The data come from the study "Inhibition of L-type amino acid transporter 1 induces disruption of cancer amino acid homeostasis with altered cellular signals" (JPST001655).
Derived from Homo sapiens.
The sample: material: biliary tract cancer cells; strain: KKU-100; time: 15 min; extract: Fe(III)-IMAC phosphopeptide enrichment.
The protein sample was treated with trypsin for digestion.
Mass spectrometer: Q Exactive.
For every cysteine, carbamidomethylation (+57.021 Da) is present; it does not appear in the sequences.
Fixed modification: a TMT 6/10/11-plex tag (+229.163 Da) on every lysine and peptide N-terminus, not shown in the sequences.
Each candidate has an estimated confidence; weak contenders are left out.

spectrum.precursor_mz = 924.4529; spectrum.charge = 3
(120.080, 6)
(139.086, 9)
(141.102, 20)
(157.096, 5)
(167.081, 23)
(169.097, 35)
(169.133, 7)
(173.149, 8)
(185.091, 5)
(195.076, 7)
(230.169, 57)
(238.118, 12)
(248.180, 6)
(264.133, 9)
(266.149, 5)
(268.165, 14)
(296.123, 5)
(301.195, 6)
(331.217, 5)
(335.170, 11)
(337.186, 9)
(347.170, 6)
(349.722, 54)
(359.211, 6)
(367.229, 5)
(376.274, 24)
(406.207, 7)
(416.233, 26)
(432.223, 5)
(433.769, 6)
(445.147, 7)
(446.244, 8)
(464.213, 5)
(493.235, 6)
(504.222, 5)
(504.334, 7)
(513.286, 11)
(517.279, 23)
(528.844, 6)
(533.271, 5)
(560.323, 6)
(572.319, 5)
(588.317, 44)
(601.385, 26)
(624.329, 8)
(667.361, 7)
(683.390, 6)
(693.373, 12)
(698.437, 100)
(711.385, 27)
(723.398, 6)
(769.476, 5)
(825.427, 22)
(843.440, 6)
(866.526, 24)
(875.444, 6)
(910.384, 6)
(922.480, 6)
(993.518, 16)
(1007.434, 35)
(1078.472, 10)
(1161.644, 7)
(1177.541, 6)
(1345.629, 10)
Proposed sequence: ESAAPAS(ph)PAPS(ph)PAPSPTPAPPQK
ID confidence: 0.20
Lower-ranked matches: ESAAPASPAPS(ph)PAPS(ph)PTPAPPQK (confidence 0.20); ESAAPASPAPS(ph)PAPSPT(ph)PAPPQK (confidence 0.15); ESAAPAS(ph)PAPSPAPS(ph)PTPAPPQK (confidence 0.15)
The doubt is over which residue is modified.
Measured neutral mass: 2770.337 Da
Ion assignments, assuming the first: 376.274 = y1, 504.334 = y2, 601.385 = y3, 301.195 = y3 2+, 698.437 = y4, 349.722 = y4 2+, 769.476 = y5, 866.526 = y6, 433.769 = y6 2+, 359.211 = b1, 446.244 = b2, 517.279 = b3, 588.317 = b4, 667.361 = b5-H2O, 825.427 = b7-H3PO4, 922.480 = b8-H3PO4, 993.518 = b9-H3PO4, 331.217 = a1, 560.323 = a4, 141.102 = internal-AP-CO, 157.096 = internal-PS-CO, 167.081 = internal-PS-H2O, 169.097 = internal-AP, 185.091 = internal-PS, 266.149 = internal-PAP, 230.169 = intact tag